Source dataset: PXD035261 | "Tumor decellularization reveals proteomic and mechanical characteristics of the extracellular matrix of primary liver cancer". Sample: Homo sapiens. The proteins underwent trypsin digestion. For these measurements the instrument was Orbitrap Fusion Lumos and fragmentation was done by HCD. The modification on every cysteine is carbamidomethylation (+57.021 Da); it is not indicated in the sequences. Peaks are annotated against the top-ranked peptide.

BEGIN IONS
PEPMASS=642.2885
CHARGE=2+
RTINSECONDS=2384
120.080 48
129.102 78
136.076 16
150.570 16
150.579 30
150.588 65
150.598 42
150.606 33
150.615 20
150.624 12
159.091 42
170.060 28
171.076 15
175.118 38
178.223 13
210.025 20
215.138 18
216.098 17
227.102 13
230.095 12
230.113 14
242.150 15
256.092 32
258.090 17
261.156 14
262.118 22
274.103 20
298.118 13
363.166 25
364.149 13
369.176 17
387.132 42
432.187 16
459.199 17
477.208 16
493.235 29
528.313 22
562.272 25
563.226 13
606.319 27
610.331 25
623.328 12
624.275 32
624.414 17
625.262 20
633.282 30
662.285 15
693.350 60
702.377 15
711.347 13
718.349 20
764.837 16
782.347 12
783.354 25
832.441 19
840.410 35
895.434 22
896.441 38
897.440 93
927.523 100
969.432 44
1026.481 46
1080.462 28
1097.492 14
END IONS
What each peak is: {"175.118": "y1", "493.235": "y5", "606.319": "y6", "693.350": "y7", "897.440": "y9", "1026.481": "y10", "562.272": "y11^2+", "258.090": "b2", "387.132": "b3", "230.095": "a2", "633.282": "precursor-18^2+", "120.080": "imm. F"}
Peptide matches:
1) CPEGFSLSSSGR	very strong
Modifications: only the fixed ones
Molecular formula: C52H82N16O20S
Mass error: +1.0 ppm
Share of listed intensity explained: 27%
Protein match: Fibrillin-1 (FBN1, P35555)
Neutral mass: 1282.562 Da
Cleavage: one end was not made by the enzyme